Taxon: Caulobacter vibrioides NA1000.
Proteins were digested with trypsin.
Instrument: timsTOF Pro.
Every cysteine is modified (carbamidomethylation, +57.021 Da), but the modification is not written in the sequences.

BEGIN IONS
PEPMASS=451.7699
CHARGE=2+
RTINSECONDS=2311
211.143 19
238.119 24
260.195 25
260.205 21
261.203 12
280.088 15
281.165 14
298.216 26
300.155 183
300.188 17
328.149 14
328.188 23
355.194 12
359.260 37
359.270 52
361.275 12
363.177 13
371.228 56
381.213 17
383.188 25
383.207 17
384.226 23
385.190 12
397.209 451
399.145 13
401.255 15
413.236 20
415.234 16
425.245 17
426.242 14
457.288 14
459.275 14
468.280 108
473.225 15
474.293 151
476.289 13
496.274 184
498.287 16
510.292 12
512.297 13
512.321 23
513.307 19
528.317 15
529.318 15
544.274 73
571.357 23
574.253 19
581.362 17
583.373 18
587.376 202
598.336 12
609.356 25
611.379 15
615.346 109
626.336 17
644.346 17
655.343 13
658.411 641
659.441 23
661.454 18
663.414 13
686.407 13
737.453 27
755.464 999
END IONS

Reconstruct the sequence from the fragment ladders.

The precursor's neutral mass is 901.525 Da, given m/z 451.7699 and charge 2+.

The y ladder begins at 19.018 (water plus a proton) and is read from the C-terminus:
y2 260.195: +241.177 = a gap, perhaps K + L/I
y3 359.270: +99.075 = V
y4 474.293: +115.023 = D
y5 587.376: +113.083 = L/I
y6 658.411: +71.035 = A
y7 755.464: +97.053 = P
Beyond the last y ion, up to the whole peptide (MH+): 147.07 = F

What the steps support is FPALDV[241.177]; they leave the rest open. Leu and Ile weigh the same, so both are written L.

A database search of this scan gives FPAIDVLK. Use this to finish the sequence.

Gap 241.177 -> LK (241.179)
The peptide's calculated mass is 901.527 Da.

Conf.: 99%
Fragment assignments: 755.464 y7, 658.411 y6, 397.209 internal-PAID, 587.376 y5, 496.274 internal-PAIDV, 300.155 internal-AID, 474.293 y4, 544.274 b5, 359.270 y3, 737.453 y7-H2O, 260.195 y2, 609.356 internal-PAIDVL, 328.188 internal-IDV